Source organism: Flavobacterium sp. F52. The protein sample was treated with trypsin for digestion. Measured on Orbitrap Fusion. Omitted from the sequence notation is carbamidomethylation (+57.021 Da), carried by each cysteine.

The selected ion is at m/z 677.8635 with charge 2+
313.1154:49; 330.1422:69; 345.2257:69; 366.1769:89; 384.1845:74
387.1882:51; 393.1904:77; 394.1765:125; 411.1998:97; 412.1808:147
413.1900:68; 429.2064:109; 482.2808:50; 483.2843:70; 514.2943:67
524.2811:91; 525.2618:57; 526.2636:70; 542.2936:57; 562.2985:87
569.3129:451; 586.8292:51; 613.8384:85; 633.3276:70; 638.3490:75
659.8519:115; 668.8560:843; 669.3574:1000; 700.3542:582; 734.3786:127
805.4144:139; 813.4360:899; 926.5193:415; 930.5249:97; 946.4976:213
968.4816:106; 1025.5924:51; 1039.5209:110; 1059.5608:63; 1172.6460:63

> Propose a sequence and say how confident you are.
QGGSVILMSHLGR
Confidence in the match: 99%

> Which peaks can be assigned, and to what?
b4-NH3 at 313.12; b4 at 330.14; y3 at 345.23; b5-H2O at 411.20; b5-NH3 at 412.18; b5 at 429.21; y4 at 482.28; a6 at 514.29; b6-H2O at 524.28; b6-NH3 at 525.26; b6 at 542.29; b11++ at 562.30; y5 at 569.31; y12++ at 613.84; b7-NH3 at 638.35; prec-H2O++ at 668.86; prec-NH3++ at 669.36; y6 at 700.35; y7 at 813.44; y8 at 926.52; y9 at 1025.59